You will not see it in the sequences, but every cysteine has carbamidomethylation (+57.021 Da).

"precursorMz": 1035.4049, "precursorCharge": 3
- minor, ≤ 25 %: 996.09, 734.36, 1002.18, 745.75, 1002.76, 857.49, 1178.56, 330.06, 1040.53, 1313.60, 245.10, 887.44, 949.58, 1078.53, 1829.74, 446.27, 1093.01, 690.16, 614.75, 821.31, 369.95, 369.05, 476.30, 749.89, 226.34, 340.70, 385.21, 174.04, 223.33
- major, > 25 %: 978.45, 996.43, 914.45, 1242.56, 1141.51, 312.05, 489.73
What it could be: unidentified
Neutral mass: 3103.193 Da

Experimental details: Species in the dataset: Saccharomyces cerevisiae and Homo sapiens. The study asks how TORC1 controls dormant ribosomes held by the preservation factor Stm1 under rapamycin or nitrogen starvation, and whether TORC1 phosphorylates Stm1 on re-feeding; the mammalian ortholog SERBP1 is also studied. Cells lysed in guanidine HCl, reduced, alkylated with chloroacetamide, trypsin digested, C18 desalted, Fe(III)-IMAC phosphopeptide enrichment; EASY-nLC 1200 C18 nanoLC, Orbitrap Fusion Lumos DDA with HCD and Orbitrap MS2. Recorded on Orbitrap Fusion Lumos.